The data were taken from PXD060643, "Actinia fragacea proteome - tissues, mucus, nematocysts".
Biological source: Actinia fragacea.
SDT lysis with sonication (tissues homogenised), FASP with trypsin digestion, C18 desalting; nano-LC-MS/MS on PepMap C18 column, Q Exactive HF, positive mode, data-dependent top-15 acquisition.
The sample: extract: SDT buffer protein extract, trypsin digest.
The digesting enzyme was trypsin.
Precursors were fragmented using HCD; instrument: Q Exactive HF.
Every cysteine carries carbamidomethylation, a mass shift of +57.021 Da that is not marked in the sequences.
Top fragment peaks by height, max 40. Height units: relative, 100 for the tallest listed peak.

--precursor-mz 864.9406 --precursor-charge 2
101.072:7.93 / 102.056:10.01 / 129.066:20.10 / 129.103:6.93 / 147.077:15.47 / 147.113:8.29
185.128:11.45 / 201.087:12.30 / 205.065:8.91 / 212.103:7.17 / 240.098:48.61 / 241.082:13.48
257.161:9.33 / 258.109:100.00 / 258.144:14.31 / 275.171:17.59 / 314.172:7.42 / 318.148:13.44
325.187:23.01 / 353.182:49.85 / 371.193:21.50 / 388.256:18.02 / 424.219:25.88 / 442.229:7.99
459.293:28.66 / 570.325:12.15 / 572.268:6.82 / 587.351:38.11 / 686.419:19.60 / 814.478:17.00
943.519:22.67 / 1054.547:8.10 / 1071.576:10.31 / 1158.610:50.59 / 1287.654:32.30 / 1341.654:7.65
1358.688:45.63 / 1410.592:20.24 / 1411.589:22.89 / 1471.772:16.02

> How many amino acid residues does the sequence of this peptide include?
Its length is 15 residues.

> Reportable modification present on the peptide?
No.

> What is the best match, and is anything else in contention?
{"EQIAESQEQVQALQK": "very strong"}

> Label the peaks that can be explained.
y1+ = 147.113, y2+ = 275.171, y3+ = 388.256, y4+ = 459.293, y5+ = 587.351, y6+ = 686.419, y7+ = 814.478, y8+ = 943.519, y9+ = 1071.576, y10+ = 1158.610, y11+ = 1287.654, y12+ = 1358.688, y13+ = 1471.772, b2+ = 258.109, b3+ = 371.193, b4+ = 442.229, y1-H2O+ = 129.103, y2-H2O+ = 257.161, y2-NH3+ = 258.144, y5-NH3+ = 570.325, y9-NH3+ = 1054.547, b2-H2O+ = 240.098, b2-NH3+ = 241.082, b3-H2O+ = 353.182, b4-H2O+ = 424.219, a1+ = 102.056, int. IA = 185.128, int. AE = 201.087, int. IAE = 314.172, imm Q = 101.072